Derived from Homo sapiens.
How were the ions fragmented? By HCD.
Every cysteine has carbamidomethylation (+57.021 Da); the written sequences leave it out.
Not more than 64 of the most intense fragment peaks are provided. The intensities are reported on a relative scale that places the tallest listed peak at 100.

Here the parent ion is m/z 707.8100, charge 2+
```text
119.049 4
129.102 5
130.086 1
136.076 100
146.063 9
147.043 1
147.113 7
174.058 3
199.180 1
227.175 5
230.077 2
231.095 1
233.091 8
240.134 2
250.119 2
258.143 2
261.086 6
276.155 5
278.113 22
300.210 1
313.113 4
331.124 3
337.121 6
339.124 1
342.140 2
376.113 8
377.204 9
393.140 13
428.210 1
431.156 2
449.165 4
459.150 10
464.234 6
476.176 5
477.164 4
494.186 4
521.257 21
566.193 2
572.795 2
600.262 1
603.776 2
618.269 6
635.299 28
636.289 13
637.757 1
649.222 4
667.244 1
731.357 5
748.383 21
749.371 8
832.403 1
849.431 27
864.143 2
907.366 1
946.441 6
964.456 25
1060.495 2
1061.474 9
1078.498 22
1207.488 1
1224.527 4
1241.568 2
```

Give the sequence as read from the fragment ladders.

The 2+ precursor ion, m/z 707.8100, has neutral mass 1413.605 Da.

Reading the y ions from the C-terminus, with water plus a proton (19.018) as the start:
y1 147.113: +128.095 = K
y2 276.155: +129.042 = E
y3 377.204: +101.049 = T
y4 464.234: +87.030 = S
y5 521.257: +57.023 = G
y6 635.299: +114.042 = N
y7 748.383: +113.084 = L/I
y8 849.431: +101.048 = T
y9 964.456: +115.025 = D
y10 1078.498: +114.042 = N
y11 1241.568: +163.070 = Y
Final y -> MH+: 173.04 = M with the terminal +42.01

Start at 1.007 (a proton) and follow the b series from the N-terminus:
b1 174.058: +173.051 = M with the terminal +42.01
b2 337.121: +163.063 = Y
b4 566.193: +229.072 = tentatively D + N, order unknown
b5 667.244: +101.051 = T

The match is [Acetyl]-MYNDTLNGSTEK (calculated mass 1413.608 Da). These steps cannot tell L from I.

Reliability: 0.99
Fragment annotation: immonium Y 136.08, y_6+ 635.30, y_8+ 849.43, y_9+ 964.46, internal-YN 278.11, y_10+ 1078.50, y_7+ 748.38, y_5+ 521.26, internal-YND 393.14, y_3+ 377.20, a_1+ 146.06, y_10-NH3+ 1061.47, y_1+ 147.11, y_4+ 464.23, y_6-NH3+ 618.27, b_2+ 337.12, y_9-H2O+ 946.44, y_1-H2O+ 129.10, y_2+ 276.16, y_7-NH3+ 731.36, internal-NDT-H2O 313.11, internal-YNDT 494.19, b_5-H2O+ 649.22, y_11-NH3+ 1224.53, b_1+ 174.06, internal-NDT 331.12, y_11+ 1241.57, internal-ND 230.08, internal-YN-CO 250.12, y_2-H2O+ 258.14, b_4+ 566.19, y_10-H2O+ 1060.50, y_8-NH3+ 832.40, b_5+ 667.24, y_1-NH3+ 130.09